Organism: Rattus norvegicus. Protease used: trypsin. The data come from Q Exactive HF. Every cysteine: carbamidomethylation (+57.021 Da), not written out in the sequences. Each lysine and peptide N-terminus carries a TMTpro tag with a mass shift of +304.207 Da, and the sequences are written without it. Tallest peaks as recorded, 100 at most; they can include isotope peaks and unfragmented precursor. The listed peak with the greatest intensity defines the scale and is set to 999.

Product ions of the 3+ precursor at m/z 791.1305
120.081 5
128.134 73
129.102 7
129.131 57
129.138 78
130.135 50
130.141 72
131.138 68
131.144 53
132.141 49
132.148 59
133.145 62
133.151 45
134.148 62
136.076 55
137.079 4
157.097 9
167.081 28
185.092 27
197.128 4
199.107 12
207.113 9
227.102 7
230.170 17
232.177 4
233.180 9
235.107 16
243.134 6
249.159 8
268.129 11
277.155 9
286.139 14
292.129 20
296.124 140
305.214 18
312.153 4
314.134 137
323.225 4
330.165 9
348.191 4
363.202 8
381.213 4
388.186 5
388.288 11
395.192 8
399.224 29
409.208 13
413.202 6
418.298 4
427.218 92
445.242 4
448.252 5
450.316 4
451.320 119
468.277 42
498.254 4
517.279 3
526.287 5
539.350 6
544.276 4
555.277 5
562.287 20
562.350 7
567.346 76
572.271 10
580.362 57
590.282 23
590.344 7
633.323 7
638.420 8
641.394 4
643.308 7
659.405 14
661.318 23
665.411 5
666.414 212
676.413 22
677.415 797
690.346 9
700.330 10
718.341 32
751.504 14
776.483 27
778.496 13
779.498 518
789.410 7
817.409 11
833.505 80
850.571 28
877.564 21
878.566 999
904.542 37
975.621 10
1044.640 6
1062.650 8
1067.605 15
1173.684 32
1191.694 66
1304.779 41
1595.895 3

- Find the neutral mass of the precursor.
  2370.370 Da, the result of (m/z minus 1.00728) times 3.

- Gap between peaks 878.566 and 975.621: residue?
  The gap amounts to 97.055; the matching residue is proline (P) at residue mass 97.053.

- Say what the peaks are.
  451.320  y(1)+ +K
580.362  y(2)+ +E
677.415  y(3)+ +P
776.483  y(4)+ +V
833.505  y(5)+ +G
904.542  y(6)+ +A
1067.605  y(7)+ +Y
468.277  b(1)+ +Y
567.346  b(2)+ +V
666.414  b(3)+ +V
779.498  b(4)+ +L
878.566  b(5)+ +V
975.621  b(6)+ +P
1062.650  b(7)+ +S
1191.694  b(8)+ +E
1304.779  b(9)+ +L
1595.895  b(12)+ +YAG
562.350  y(2)-H2O+
659.405  y(3)-H2O+
1044.640  b(7)-H2O+
1173.684  b(8)-H2O+
539.350  a(2)+
638.420  a(3)+
751.504  a(4)+
850.571  a(5)+
129.102  int(GV-CO)
157.097  int(GV)
167.081  int(PS-H2O)
185.092  int(PS)
197.128  int(VP)
199.107  int(PE-CO)
207.113  int(YA-CO)
227.102  int(PE)
235.107  int(YA)
243.134  int(EL)
249.159  int(LY-CO)
277.155  int(LY)
292.129  int(YAG)
296.124  int(PSE-H2O)
312.153  int(SEL-H2O)
314.134  int(PSE)
330.165  int(SEL)
348.191  int(LYA)
413.202  int(VPSE)
427.218  int(PSEL)
590.282  int(PSELY)
661.318  int(PSELYA)
136.076  immonium Y
305.214  tag ion
128.134  tag reporter
129.131  tag reporter
129.138  tag reporter
130.135  tag reporter
130.141  tag reporter
131.138  tag reporter
131.144  tag reporter
132.141  tag reporter
132.148  tag reporter
133.145  tag reporter
133.151  tag reporter
134.148  tag reporter
137.079  immonium Y isotope

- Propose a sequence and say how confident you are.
  YVVLVPSELYAGVPEK (near certain)

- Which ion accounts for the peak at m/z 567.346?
  Peak at m/z 567.346, assigned b(2)+: the first 2 residues (YV), charge 1+.

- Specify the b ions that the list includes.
  b1, b2, b3, b4, b5, b6, b7, b8, b9 and b12.

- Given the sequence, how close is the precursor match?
  Calculated m/z: 791.1305; error: 0.0 ppm.

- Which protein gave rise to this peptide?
  Alpha-1-macroglobulin (A1m, Q63041), residues 31 to 46; it is shared, with other genes numbering 1.